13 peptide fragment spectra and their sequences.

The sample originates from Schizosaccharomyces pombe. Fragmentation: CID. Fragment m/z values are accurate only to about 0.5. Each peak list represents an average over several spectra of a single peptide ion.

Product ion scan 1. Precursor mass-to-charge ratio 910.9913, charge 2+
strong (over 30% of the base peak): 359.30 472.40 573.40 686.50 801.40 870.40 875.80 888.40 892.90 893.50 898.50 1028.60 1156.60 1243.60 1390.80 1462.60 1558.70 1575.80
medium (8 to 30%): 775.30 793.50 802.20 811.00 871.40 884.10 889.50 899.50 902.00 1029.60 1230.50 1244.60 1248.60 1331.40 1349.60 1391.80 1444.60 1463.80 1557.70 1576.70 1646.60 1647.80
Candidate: VTTEFSQINDLTLIAR 99%
Calculated monoisotopic mass: 1819.9680 Da
Order not fixed by the main ion series: V1-T2, T3-E4, I8-N9, A15-R16
Matched peaks: 1028.60 (y9) | 1243.60 (y11) | 1575.80 (b14) | 801.40 (y7) | 573.40 (y5) | 1156.60 (y10) | 1462.60 (b13) | 888.40 (b8-H2O) | 686.50 (y6) | 472.40 (y4) | 359.30 (y3) | 1390.80 (y12) | 793.50 (b7) | 1248.60 (b11) | 1557.70 (b14-H2O) | 1576.70 (b14 M+1) | 1444.60 (b13-H2O) | 1349.60 (b12) | 1244.60 (y11 M+1) | 1029.60 (y9 M+1) | 902.00 (prec-H2O^2) | 775.30 (b7-H2O) | 811.00 (y14^2) | 1391.80 (y12 M+1) | 1230.50 (b11-H2O)

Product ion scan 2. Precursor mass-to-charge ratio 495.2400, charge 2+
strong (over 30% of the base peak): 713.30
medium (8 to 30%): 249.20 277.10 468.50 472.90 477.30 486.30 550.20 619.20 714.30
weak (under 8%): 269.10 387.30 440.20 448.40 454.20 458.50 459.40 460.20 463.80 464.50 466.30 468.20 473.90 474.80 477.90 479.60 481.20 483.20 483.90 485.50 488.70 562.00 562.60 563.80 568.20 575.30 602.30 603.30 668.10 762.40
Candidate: YIYYPDR 85%
Calculated monoisotopic mass: 988.4654 Da
Order not fixed by the main ion series: Y1-I2, P5-R7
Matched peaks: 713.30 (y5) | 249.20 (a2) | 277.10 (b2) | 486.30 (prec-H2O^2) | 550.20 (y4) | 714.30 (y5 M+1) | 387.30 (y3) | 440.20 (b3) | 603.30 (b4) | 575.30 (a4)

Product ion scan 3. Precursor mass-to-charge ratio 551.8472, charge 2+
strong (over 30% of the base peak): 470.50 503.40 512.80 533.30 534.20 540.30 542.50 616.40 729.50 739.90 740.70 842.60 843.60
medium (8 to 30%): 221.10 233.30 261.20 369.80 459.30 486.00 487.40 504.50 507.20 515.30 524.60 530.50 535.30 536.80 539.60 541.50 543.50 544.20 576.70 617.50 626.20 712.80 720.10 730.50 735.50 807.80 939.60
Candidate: YPLLLSGVLK 99%
Calculated monoisotopic mass: 1101.6798 Da
Order not fixed by the main ion series: S6-K10
Matched peaks: 470.50 (y9^2) | 616.40 (y6) | 842.60 (y8) | 729.50 (y7) | 503.40 (y5) | 617.50 (y6 M+1) | 730.50 (y7 M+1) | 487.40 (b4) | 459.30 (a4) | 261.20 (b2) | 233.30 (a2) | 939.60 (y9) | 504.50 (y5 M+1)

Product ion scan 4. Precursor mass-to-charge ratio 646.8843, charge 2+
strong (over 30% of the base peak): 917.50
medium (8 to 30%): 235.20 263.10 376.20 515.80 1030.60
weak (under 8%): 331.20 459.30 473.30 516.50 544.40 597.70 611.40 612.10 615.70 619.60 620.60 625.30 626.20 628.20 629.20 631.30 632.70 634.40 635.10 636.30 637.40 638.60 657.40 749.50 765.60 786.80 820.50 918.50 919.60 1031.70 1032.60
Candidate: VYIPALYVLNK 99%
Calculated monoisotopic mass: 1291.7540 Da
Order not fixed by the main ion series: V1-Y2, P4-L6, Y7-L9, N10-K11
Matched peaks: 917.50 (y8) | 263.10 (b2) | 1030.60 (y9) | 515.80 (y9^2) | 376.20 (b3) | 235.20 (a2) | 918.50 (y8 M+1) | 636.30 (y5) | 459.30 (y8^2) | 1032.60 (b9) | 1031.70 (y9 M+1) | 657.40 (b6)

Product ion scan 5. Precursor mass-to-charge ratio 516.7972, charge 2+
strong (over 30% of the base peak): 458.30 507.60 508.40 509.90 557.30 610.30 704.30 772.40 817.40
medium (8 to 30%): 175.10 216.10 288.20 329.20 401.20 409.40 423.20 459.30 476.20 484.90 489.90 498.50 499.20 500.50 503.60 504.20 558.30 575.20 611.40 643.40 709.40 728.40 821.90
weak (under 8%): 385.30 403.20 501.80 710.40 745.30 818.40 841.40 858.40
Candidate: TNLM[+15.9949]VGLIR 99%
Calculated monoisotopic mass: 1031.5798 Da
Order not fixed by the main ion series: T1-N2
Matched peaks: 507.60 (prec-H2O^2) | 458.30 (y4) | 817.40 (y7) | 704.30 (y6) | 557.30 (y5) | 288.20 (y2) | 476.20 (b4) | 401.20 (y3) | 216.10 (b2) | 459.30 (y4 M+1) | 409.40 (y7^2) | 575.20 (b5) | 329.20 (b3) | 175.10 (y1) | 818.40 (y7 M+1) | 745.30 (b7) | 841.40 (b8-NH3) | 858.40 (b8)

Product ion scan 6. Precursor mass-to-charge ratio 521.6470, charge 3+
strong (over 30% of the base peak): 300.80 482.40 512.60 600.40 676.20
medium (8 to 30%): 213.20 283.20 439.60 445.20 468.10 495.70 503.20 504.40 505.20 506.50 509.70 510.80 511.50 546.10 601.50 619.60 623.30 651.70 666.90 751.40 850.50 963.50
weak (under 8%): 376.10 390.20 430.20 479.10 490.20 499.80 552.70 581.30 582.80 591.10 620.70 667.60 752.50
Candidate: VLPDVVVAGIPTINR 90%
Calculated monoisotopic mass: 1561.9192 Da
Order not fixed by the main ion series: V1-L2, P3-V6, V7-G9, I13-R15
Matched peaks: 600.40 (y5) | 482.40 (b10^2) | 676.20 (y13^2) | 300.80 (y5^2) | 503.20 (y4) | 850.50 (b9) | 963.50 (b10) | 511.50 (y10-H2O^2) | 666.90 (y13-H2O^2) | 601.50 (y5 M+1) | 623.30 (b6) | 213.20 (b2) | 581.30 (b12^2)

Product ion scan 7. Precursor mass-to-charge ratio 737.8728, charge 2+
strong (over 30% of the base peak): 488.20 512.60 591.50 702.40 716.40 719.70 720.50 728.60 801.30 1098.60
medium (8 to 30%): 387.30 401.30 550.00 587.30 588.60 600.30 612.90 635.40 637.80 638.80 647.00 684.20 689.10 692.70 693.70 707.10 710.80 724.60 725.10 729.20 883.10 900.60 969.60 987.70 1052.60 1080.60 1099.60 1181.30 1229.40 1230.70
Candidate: TSSTPSIVDVTPDR 99%
Calculated monoisotopic mass: 1473.7311 Da
Order not fixed by the main ion series: T1-S3, P5-I7, P12-R14
Matched peaks: 1098.60 (y10) | 728.60 (prec-H2O^2) | 488.20 (y4) | 801.30 (y7) | 702.40 (y6) | 591.50 (y11-H2O^2) | 550.00 (y10^2) | 1099.60 (y10 M+1) | 587.30 (y5) | 987.70 (b10) | 1080.60 (y10-H2O) | 387.30 (y3) | 600.30 (y11^2) | 401.30 (y7^2) | 969.60 (b10-H2O)

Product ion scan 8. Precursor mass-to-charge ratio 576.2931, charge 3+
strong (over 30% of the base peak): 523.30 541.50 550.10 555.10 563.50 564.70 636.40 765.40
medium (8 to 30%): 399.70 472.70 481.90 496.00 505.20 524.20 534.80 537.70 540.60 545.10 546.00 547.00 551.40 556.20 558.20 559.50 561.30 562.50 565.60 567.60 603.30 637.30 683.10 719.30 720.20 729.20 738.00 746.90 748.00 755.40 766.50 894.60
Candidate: YAKPSATNEEIYAAAK 99%
Calculated monoisotopic mass: 1725.8574 Da
Order not fixed by the main ion series: Y1-K3, P4-A6, Y12-A13, A15-K16
Matched peaks: 555.10 (y10^2) | 523.30 (y5) | 765.40 (y7) | 636.40 (y6) | 481.90 (b9^2) | 720.20 (b13^2) | 894.60 (y8) | 766.50 (y7 M+1) | 755.40 (b14^2) | 524.20 (y5 M+1) | 719.30 (b7) | 637.30 (y6 M+1) | 683.10 (y13^2)

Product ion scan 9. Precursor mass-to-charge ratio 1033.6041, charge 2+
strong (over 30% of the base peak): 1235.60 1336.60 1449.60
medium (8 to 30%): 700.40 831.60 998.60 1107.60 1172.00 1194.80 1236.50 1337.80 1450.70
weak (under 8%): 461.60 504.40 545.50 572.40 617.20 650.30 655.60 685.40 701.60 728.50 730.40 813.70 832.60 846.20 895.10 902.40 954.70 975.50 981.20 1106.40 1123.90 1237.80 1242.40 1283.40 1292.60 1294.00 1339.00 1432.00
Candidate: YVIQLLTPVSIIASLHGNK 90%
Calculated monoisotopic mass: 2065.1936 Da
Order not fixed by the main ion series: Y1-V2, P8-K19
Matched peaks: 1235.60 (y12) | 1336.60 (y13) | 1449.60 (y14) | 1236.50 (y12 M+1) | 831.60 (b7) | 1450.70 (y14 M+1) | 504.40 (b4) | 846.20 (y16^2) | 730.40 (b6) | 832.60 (b7 M+1) | 902.40 (y17^2) | 617.20 (b5)

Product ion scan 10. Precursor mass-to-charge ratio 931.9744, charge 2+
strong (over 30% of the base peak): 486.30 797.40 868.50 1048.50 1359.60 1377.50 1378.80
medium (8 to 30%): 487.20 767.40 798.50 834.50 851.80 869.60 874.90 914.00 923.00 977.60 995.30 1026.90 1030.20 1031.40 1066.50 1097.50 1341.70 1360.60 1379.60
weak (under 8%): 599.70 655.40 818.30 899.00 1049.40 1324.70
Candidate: TLSTSM[+15.9949]EASAAPTIPELK 90%
Calculated monoisotopic mass: 1861.9343 Da
Order not fixed by the main ion series: T1-E7, A8-A10, P12-I14, P15-K18
Matched peaks: 1377.50 (b14) | 486.30 (y4) | 797.40 (y7) | 868.50 (y8) | 1048.50 (b11-H2O) | 1359.60 (b14-H2O) | 1066.50 (b11) | 798.50 (y7 M+1) | 1360.60 (b14-H2O M+1) | 487.20 (y4 M+1) | 1097.50 (y11) | 869.60 (y8 M+1) | 995.30 (b10) | 923.00 (prec-H2O^2) | 1049.40 (b11-H2O M+1)

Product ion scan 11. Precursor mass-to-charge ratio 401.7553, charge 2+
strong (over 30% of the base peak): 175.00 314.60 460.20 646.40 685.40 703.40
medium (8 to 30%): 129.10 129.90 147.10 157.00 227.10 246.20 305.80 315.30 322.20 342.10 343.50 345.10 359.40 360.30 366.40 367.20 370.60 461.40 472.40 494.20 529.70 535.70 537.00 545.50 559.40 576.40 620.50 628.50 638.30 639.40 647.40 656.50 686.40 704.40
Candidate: VGSSLLVK 99%
Calculated monoisotopic mass: 801.4960 Da
Order not fixed by the main ion series: none
Matched peaks: 646.40 (y6) | 703.40 (y7) | 157.00 (b2) | 638.30 (b7-H2O) | 704.40 (y7 M+1) | 647.40 (y6 M+1) | 359.40 (y3) | 246.20 (y2) | 147.10 (y1) | 559.40 (y5) | 472.40 (y4) | 656.50 (b7) | 129.10 (a2 or y1-H2O) | 639.40 (b7-H2O M+1)

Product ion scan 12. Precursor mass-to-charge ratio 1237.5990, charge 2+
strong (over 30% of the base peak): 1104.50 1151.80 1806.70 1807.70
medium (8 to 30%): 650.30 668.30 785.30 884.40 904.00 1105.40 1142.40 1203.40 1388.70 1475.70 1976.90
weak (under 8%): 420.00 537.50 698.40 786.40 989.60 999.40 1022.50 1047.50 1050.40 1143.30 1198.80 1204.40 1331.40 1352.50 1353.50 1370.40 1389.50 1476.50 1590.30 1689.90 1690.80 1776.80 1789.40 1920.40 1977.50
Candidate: TAPVEGLPSFSGGAVGYVSYDC[+57.0215]IK 99%
Calculated monoisotopic mass: 2473.1835 Da
Order not fixed by the main ion series: T1-A2, P3-E5, G6-L7, P8-F10, G13-A14, Y20-D21, C22-K24
Matched peaks: 1806.70 (y17) | 1151.80 (y22^2) | 1807.70 (y17 M+1) | 1104.50 (y9) | 1475.70 (y14) | 1203.40 (y10) | 1142.40 (y22-H2O^2) | 650.30 (b7-H2O) | 1105.40 (y9 M+1) | 668.30 (b7) | 785.30 (y6) | 904.00 (y17^2) | 1388.70 (y13) | 884.40 (y7) | 1976.90 (y19) | 1476.50 (y14 M+1) | 1689.90 (b18) | 420.00 (y3) | 1047.50 (y8) | 786.40 (y6 M+1) | 1204.40 (y10 M+1) | 1389.50 (y13 M+1) | 698.40 (y5) | 999.40 (b10) | 1331.40 (y12) | 1776.80 (b19) | 1352.50 (b15-H2O) | 1690.80 (b18 M+1)

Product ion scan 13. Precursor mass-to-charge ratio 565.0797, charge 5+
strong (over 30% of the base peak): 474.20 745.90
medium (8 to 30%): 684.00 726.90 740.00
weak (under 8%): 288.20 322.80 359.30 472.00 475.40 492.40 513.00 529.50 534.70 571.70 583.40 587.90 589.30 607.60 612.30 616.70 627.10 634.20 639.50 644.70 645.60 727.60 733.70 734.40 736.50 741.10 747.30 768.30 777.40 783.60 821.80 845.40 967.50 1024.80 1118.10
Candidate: VADFLHTFHHEHTFTIDEGLDALR 90%
Calculated monoisotopic mass: 2820.3620 Da
Order not fixed by the main ion series: V1-I16, L23-R24
Matched peaks: 745.90 (b19^3) | 474.20 (y4) | 684.00 (b17^3) | 740.00 (b19-H2O^3) | 726.90 (b18^3) | 821.80 (b21^3) | 359.30 (y3) | 475.40 (y4 M+1) | 783.60 (b20^3) | 288.20 (y2) | 1118.10 (b19^2) | 967.50 (b16^2)